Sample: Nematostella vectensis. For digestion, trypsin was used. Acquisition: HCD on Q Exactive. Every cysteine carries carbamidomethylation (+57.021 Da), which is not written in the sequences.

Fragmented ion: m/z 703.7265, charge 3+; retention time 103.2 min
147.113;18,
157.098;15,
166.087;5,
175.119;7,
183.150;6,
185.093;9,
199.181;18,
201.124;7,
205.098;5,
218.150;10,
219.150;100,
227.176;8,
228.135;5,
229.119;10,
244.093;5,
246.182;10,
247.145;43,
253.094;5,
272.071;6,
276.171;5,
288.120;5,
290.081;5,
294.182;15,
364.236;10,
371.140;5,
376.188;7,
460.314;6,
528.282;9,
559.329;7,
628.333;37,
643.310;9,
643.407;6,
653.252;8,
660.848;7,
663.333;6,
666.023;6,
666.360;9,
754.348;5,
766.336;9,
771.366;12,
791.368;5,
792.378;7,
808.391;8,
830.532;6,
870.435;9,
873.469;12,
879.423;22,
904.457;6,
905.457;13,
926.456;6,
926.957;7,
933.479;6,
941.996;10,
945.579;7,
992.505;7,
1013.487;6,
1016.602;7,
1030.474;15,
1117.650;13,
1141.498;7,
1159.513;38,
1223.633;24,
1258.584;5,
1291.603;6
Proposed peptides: {"ILHDDDVAITADKIETLVK": 0.99}
PTMs: none
Intensity explained: 31%
Species: Nematostella vectensis
Neutral mass: 2108.158 Da
Order not shown by the fragments: D4-V7, A11-D12, K13-E15, T16-L17
Peak assignments:
* 628.333 = y17³⁺
* 879.423 = b8
* 199.181 = a2
* 147.113 = y1
* 1117.650 = y10
* 873.469 = y16²⁺
* 246.182 = y2
* 364.236 = b3
* 941.996 = y17²⁺
* 666.360 = y18³⁺ 13C
* 808.391 = b7
* 227.176 = b2
* 1016.602 = y9
* 559.329 = y10²⁺
* 992.505 = b9
* 933.479 = y17-NH3²⁺
* 666.023 = y18³⁺
* 830.532 = y7
* 460.314 = y4
* 288.120 = int TAD